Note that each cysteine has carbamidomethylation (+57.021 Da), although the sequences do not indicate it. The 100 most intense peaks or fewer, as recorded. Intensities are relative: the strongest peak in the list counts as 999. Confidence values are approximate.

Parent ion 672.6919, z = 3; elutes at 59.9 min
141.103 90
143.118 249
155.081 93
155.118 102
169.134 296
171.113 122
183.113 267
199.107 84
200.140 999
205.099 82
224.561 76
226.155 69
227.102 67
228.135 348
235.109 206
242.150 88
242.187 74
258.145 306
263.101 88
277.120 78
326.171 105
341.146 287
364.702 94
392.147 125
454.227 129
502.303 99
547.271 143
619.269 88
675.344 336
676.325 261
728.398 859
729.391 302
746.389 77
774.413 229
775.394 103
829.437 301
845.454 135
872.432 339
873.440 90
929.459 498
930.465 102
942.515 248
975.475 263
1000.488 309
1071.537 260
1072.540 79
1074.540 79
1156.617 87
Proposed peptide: NLDFELKDVLTPENIQK - very high
Share of listed intensity explained: 44%
Backbone bonds with an ion: 8 of 16
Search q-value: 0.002
Source protein: GTP pyrophosphokinase (relA, O54408)
Position in protein: 503-519
Protein's organism: Bacillus subtilis
Precursor neutral mass: 2015.054 Da
Matched peaks: a2 200.14 | b2 228.14 | y2-NH3 258.15 | internal PEN 341.15 | y6++ 364.70 | internal DFE 392.15 | internal PENI 454.23 | y4 502.30 | b5 619.27 | y6 728.40 | y7 829.44 | y8 942.52 | b8 975.48 | b9 1074.54 | y10 1156.62

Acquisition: Digest: trypsin. MS/MS fragmentation: HCD.